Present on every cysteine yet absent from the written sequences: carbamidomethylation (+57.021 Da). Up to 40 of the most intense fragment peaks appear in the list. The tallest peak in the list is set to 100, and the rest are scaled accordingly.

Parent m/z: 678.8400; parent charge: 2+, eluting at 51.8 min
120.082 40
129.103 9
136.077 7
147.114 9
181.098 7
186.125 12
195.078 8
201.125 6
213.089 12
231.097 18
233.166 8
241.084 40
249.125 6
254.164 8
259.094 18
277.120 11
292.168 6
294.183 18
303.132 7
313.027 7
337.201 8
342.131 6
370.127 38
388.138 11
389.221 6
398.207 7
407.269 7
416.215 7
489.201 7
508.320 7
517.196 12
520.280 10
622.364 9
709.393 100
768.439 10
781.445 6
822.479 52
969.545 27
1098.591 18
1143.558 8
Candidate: EEEFISNTLFK (prob. 99%)
Modifications: none | Molecular formula: C62H93N13O21 | Mass error: +3.4 ppm | Matched intensity: 77% | Bonds covered: 9 of 10 | Precursor neutral mass: 1355.665 Da
Peak assignments:
| m/z | ion |
|---|---|
| 709.393 | y6 |
| 822.479 | y7 |
| 120.082 | Imm-F |
| 241.084 | b2-H2O |
| 370.127 | b3-H2O |
| 969.545 | y8 |
| 259.094 | b2 |
| 294.183 | y2 |
| 1098.591 | y9 |
| 231.097 | a2 |
| 517.196 | b4-H2O |
| 277.120 | int. EF |
| 388.138 | b3 |
| 622.364 | y5 |
| 129.103 | y1-H2O |
| 147.114 | y1 |
| 508.320 | y4 |
| 407.269 | y3 |
| 303.132 | int. SNT |
| 416.215 | int. ISNT |
| 201.125 | int. IS |
| 249.125 | int. EF-CO |

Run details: Material from Homo sapiens was analysed. Tandem mass spectra were obtained by HCD.